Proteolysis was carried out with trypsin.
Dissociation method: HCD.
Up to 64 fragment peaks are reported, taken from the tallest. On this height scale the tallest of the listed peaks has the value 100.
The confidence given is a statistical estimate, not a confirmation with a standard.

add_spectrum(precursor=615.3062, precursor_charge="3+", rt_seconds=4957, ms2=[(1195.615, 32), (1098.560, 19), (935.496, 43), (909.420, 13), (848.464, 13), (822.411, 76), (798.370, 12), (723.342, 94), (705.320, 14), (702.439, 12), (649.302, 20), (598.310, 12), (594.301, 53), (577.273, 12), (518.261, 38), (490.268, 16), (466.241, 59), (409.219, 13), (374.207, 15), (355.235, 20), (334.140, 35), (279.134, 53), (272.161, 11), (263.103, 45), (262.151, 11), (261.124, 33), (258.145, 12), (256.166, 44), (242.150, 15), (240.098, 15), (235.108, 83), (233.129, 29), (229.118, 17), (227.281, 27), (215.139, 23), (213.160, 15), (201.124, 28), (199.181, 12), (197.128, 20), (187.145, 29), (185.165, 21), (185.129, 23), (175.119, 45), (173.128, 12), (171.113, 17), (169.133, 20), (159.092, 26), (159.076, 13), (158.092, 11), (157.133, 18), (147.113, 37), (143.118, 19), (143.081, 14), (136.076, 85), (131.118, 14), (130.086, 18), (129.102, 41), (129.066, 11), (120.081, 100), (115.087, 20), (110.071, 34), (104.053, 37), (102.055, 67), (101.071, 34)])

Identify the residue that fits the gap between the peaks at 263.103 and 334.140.
Subtraction gives 71.037, which matches the residue mass of alanine (A) (71.037).

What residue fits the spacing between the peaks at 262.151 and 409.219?
The match is phenylalanine (F): gap 147.068, residue mass 147.068.

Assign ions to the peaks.
imm. F at 120.081, y6 at 723.342, imm. Y at 136.076, a2 at 235.108, y7 at 822.411, imm. E at 102.055, y4 at 466.241, y5 at 594.301, b2 at 263.103, y1 at 175.119, internal ALA at 256.166, y8 at 935.496, b5 at 518.261, imm. M at 104.053, b3 at 334.140, imm. Q at 101.071, internal PY at 261.124, y10 at 1195.615, internal PY-CO at 233.129, internal VE-CO at 201.124, internal AL at 185.129, internal LV-CO at 185.165, b6 at 649.302, y9 at 1098.560, internal AL-CO at 157.133, internal VE at 229.118, a5 at 490.268, internal PYL at 374.207, internal LV at 213.160, y3 at 409.219, b8 at 909.420, y5-NH3 at 577.273, y10 2+ at 598.310, y2 at 262.151, y1-NH3 at 158.092

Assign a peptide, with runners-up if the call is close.
N[Deamidated]FALAMPYLVEQGFSR
Conf.: strong, 95%

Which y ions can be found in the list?
y1, y2, y3, y4, y5, y6, y7, y8, y9 and y10.